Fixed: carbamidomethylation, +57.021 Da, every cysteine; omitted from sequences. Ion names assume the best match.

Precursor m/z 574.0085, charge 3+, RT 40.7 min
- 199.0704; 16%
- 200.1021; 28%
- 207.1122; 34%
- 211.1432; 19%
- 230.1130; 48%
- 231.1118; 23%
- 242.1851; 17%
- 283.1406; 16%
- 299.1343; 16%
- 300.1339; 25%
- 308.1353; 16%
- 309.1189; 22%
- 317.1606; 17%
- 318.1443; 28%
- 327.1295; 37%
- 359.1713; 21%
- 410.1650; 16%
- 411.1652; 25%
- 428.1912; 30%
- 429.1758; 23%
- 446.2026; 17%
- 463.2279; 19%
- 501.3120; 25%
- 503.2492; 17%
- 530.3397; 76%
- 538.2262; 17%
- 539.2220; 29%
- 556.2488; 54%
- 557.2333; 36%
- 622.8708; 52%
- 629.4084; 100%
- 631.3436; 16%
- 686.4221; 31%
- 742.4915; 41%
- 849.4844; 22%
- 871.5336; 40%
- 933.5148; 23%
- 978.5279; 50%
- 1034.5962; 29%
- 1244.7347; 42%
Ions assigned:
| m/z | ion |
|---|---|
| 530.34 | y4 |
| 629.41 | y5 +V |
| 742.49 | y6 +I |
| 871.53 | y7 +E |
| 1034.60 | y8 +Y |
| 1244.73 | y10 +PI |
| 622.87 | y10^2 |
| 686.42 | b6 |
| 849.48 | b7 +Y |
| 978.53 | b8 +E |
| 207.11 | a2 |
| 211.14 | internal PI |
| 242.19 | internal LK |
| 503.25 | internal PIYE |
Best hit: FSLKPIYEIVNIRK [probable]
Modified residues: none
Elemental formula: C82H134N20O20
Precursor mass error: -2.7 ppm
Share of listed intensity explained: 47%
Backbone bonds with an ion: 6 of 13
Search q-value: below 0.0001
Species: Flavobacterium johnsoniae
Order not shown by the fragments: F1-K4, P5-I6, N11-K14

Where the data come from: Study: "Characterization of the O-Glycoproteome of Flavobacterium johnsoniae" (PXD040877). The sample was sourced from Flavobacterium johnsoniae UW101. Digestion of the proteins employed trypsin. Measurements were performed with Orbitrap Fusion Lumos as the instrument.